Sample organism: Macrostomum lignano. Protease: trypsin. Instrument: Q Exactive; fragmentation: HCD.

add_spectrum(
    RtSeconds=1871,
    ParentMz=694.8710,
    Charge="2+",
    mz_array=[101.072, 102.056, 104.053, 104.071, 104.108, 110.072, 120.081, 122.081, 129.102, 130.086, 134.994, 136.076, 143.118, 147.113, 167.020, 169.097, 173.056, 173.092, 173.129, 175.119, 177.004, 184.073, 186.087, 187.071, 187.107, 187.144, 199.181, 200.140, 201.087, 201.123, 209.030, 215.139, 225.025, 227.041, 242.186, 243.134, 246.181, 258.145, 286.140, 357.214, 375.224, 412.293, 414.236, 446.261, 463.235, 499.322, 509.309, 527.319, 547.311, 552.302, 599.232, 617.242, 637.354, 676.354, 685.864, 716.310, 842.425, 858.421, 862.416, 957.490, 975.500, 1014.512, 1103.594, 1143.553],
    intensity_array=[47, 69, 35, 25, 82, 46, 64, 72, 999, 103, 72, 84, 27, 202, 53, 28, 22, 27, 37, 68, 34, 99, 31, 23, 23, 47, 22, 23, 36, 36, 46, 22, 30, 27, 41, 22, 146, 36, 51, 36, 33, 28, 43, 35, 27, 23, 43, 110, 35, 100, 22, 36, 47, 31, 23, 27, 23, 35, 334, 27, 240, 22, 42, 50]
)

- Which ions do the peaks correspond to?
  {"102.056": "E immonium", "129.102": "y1-H2O", "130.086": "y1-NH3", "147.113": "y1", "173.056": "b2", "173.092": "int TA", "187.071": "int GE", "201.087": "int AE", "242.186": "int LK", "246.181": "y2", "258.145": "a3", "286.140": "b3", "357.214": "y3-H2O", "375.224": "y3", "412.293": "int GLKI", "414.236": "b4", "446.261": "y4", "463.235": "b9-H2O(2+)", "499.322": "a5", "509.309": "b5-H2O", "527.319": "b5", "547.311": "y5", "552.302": "y10(2+)", "637.354": "y12(2+)", "676.354": "y6", "685.864": "precursor-H2O(2+)", "842.425": "b8", "862.416": "y8", "957.490": "y9-H2O", "975.500": "y9", "1014.512": "b10", "1103.594": "y10", "1143.553": "b11"}

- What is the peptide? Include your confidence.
  DGLKIGEETAEVK (prob. 99%)

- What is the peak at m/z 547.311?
  Ion y5 is the peak at m/z 547.311: the last 5 residues (TAEVK), charge 1+.

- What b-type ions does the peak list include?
  b2, b3, b4, b5, b8, b10 and b11.